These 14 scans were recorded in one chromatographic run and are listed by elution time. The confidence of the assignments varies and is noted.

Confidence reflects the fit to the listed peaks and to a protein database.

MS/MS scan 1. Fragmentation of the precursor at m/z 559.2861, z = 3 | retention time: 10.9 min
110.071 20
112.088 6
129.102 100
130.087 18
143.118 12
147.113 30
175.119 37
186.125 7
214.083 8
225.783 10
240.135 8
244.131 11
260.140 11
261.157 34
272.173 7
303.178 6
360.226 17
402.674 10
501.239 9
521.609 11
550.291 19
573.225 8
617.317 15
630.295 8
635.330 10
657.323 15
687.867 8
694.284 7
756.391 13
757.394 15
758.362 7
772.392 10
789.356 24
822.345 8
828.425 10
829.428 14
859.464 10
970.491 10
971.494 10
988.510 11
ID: unknown
Observed mass: 1674.836 Da

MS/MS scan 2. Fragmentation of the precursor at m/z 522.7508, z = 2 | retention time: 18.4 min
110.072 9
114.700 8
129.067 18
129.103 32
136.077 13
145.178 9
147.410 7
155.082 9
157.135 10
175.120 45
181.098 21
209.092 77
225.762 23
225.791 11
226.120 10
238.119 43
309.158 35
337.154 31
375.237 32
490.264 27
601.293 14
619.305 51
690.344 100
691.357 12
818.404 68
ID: EPGAAEDSIR (confidence 98%)
Cleavages seen: 6 of 9; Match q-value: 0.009; Observed mass: 1043.487 Da
Identified fragments: 175.120 y1, 375.237 y3, 490.264 y4, 619.305 y5, 690.344 y6, 818.404 y8, 601.293 y5-18, 209.092 b2-18, 337.154 b4-18, 129.067 GA internal, 155.082 PG internal, 226.120 PGA internal

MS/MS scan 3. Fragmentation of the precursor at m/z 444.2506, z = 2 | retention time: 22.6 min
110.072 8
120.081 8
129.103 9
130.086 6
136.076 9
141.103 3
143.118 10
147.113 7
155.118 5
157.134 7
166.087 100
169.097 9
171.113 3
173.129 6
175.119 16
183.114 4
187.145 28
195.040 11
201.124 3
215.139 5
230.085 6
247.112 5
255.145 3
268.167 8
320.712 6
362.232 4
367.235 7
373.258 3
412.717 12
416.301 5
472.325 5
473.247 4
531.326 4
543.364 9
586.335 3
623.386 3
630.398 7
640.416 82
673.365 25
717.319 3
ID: TLSLNSPR (confidence 75%); alternatively another sequence or form (confidence 25%)
Observed mass: 886.487 Da
Identified fragments: 175.119 y1, 473.247 y4, 586.335 y5, 673.365 y6, 215.139 b2, 255.145 y2-17, 187.145 a2
Likely interfering peptide: VM(+15.99)PAVVVR (2+, m/z 443.76): 247.112 b2, 373.258 y3, 472.325 y4, 543.364 y5, 640.416 y6

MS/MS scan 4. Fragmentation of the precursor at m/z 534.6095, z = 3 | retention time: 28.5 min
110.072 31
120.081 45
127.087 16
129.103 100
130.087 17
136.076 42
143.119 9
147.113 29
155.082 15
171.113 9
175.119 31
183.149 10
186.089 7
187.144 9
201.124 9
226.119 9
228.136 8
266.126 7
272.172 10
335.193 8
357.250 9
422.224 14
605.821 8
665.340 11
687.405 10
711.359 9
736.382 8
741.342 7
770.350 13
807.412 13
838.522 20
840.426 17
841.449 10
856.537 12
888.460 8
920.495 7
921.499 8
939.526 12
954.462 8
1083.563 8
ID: GPVGAHYLAANYNVR (confidence 95%)
Cleavages seen: 7 of 14; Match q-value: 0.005; Observed mass: 1600.807 Da
Identified fragments: 175.119 y1, 665.340 y5, 736.382 y6, 807.412 y7, 920.495 y8, 1083.563 y9, 155.082 b2, 127.087 a2, 228.136 VGA internal, 266.126 GAH internal, 110.072 imm. H, 136.076 imm. Y, 921.499 y8 isotope

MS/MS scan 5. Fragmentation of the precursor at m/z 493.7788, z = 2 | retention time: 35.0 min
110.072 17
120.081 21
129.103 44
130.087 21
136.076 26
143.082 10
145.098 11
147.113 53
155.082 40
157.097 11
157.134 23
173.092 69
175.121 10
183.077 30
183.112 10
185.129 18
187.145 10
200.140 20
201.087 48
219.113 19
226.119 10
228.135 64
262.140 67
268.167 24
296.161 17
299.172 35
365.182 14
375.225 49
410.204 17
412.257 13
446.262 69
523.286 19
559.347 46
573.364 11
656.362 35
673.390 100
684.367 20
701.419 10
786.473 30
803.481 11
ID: EAINLALDK (confidence 99%)
Cleavages seen: 7 of 8; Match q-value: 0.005; Observed mass: 985.543 Da
Identified fragments: 147.113 y1, 262.140 y2, 375.225 y3, 446.262 y4, 559.347 y5, 673.390 y6, 786.473 y7, 201.087 b2, 129.103 y1-18, 130.087 y1-17, 656.362 y6-17, 183.077 b2-18, 296.161 b3-18, 410.204 b4-18, 523.286 b5-18, 173.092 a2, 157.134 AI-28 internal, 185.129 AI internal, 200.140 IN-28 internal, 228.135 IN internal, 299.172 AIN internal, 412.257 AINL internal

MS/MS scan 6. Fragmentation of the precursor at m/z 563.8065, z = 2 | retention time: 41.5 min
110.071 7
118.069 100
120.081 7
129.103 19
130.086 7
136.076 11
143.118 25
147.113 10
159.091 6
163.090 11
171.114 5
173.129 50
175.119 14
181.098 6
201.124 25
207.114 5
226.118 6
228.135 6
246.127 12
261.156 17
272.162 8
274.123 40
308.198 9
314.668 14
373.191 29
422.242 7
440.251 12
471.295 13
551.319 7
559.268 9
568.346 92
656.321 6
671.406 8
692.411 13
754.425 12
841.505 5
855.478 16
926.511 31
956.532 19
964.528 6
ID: no reliable match
Observed mass: 1125.598 Da

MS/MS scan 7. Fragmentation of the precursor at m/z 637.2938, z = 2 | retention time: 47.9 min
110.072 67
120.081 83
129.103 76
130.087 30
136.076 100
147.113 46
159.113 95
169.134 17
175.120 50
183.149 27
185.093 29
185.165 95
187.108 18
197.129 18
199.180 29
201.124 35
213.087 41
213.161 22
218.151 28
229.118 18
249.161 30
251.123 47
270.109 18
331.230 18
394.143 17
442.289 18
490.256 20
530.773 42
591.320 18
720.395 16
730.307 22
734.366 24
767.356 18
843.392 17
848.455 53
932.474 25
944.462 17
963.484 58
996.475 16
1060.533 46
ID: MFDITFENEK (confidence 60%); alternatively another sequence or form (confidence 40%)
Observed mass: 1272.573 Da
Identified fragments: 147.113 y1, 767.356 y6, 394.143 b3, 129.103 y1-18, 130.087 y1-17, 251.123 a2, 120.081 imm. F
Likely interfering peptide: VLPDGSLMEIAK (2+, m/z 636.85): 213.161 b2, 218.151 y2, 591.320 y5, 848.455 y8, 963.484 y9, 1060.533 y10

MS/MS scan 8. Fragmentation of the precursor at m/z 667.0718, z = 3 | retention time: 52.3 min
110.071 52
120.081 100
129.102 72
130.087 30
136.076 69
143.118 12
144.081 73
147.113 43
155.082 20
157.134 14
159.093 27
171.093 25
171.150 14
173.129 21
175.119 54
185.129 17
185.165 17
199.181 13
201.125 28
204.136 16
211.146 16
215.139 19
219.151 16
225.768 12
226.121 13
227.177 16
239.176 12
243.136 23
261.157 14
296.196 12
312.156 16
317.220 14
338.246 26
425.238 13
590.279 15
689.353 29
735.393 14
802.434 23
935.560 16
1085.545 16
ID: no peptide assigned
Observed mass: 1998.194 Da

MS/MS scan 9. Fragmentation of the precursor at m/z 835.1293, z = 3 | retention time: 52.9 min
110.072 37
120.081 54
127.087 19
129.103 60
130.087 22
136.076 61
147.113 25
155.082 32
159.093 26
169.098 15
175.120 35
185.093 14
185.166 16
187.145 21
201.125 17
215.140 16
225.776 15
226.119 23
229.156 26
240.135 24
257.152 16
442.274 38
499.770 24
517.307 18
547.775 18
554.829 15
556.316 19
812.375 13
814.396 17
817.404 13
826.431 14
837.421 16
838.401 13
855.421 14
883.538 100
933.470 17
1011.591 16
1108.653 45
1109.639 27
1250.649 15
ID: no reliable match
Observed mass: 2502.366 Da

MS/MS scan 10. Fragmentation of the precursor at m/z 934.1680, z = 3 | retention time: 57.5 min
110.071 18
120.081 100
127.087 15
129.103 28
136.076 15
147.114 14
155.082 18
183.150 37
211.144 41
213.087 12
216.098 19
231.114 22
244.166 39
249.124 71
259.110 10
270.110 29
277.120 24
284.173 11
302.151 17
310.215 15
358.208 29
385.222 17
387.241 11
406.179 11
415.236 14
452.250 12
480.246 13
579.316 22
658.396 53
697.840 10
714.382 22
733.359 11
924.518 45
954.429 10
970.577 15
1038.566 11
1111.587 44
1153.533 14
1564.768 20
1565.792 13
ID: GPDPIVPNNIRDEDAGAVAAAVPGFLPK (confidence 90%)
Cleavages seen: 8 of 27; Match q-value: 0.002; Observed mass: 2799.482 Da
Identified fragments: 147.114 y1, 244.166 y2, 658.396 y6, 970.577 y10, 1111.587 y22^2, 155.082 b2, 270.110 b3, 480.246 b5, 579.316 b6, 129.103 y1-18, 127.087 a2, 452.250 a5, 302.151 PGF internal, 310.215 PIV internal, 385.222 IRD internal, 415.236 PGFL internal, 120.081 imm. F

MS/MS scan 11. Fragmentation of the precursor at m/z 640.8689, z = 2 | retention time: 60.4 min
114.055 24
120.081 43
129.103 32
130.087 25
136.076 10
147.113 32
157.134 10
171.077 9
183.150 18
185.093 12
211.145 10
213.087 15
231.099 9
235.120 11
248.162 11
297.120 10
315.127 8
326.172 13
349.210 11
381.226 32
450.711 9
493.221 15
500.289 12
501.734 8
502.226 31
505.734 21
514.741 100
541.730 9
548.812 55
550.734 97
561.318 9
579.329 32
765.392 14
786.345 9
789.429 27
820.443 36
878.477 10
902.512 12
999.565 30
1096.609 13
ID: ALPPIWSEVLR (confidence 80%); alternatively another sequence or form (confidence 20%)
Observed mass: 1279.723 Da
Identified fragments: 789.429 y6, 902.512 y7, 999.565 y8, 500.289 y8^2, 1096.609 y9, 548.812 y9^2, 157.134 a2
Likely interfering peptide: DPILGVTEAFLADPTPHK (3+, m/z 641.01): 147.113 y1, 213.087 b2, 326.172 b3, 381.226 y3, 579.329 y5, 765.392 y7, 878.477 y8

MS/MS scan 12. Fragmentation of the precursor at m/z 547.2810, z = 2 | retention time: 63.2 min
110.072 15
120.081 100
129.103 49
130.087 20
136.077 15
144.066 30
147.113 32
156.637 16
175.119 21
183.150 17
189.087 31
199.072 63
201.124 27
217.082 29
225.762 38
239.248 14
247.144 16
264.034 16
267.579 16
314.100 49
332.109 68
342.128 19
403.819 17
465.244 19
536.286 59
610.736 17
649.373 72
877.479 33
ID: unidentified
Observed mass: 1092.547 Da

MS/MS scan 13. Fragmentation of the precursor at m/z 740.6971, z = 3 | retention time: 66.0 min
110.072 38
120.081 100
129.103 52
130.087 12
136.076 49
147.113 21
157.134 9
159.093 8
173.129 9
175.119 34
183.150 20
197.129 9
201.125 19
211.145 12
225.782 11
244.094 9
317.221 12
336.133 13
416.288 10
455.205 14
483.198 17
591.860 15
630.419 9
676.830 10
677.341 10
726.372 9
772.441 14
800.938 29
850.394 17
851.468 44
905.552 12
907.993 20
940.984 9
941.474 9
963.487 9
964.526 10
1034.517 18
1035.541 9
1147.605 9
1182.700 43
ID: unassigned
Observed mass: 2219.069 Da

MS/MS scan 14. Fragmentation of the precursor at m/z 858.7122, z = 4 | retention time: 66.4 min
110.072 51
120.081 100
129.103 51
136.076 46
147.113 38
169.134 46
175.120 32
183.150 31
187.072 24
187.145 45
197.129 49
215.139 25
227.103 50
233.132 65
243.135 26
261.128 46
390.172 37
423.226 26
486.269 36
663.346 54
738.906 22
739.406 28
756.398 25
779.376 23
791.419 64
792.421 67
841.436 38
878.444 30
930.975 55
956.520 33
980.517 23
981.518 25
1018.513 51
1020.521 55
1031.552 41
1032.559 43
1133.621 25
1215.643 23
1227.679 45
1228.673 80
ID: unidentified
Observed mass: 3430.820 Da

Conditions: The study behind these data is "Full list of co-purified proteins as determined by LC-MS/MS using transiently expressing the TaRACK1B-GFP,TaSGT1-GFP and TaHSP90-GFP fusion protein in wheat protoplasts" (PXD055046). Sample from Triticum aestivum. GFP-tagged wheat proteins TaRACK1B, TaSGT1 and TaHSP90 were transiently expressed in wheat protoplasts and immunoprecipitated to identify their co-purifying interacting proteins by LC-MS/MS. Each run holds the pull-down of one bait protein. Experimental condition: material: protoplasts; genotype: transient expression of TaSGT1-GFP; treatment: bait TaSGT1-GFP; time: 16 h after transfection; extract: immunoprecipitation eluate. The proteins underwent trypsin digestion. The experiment used HCD for fragmentation.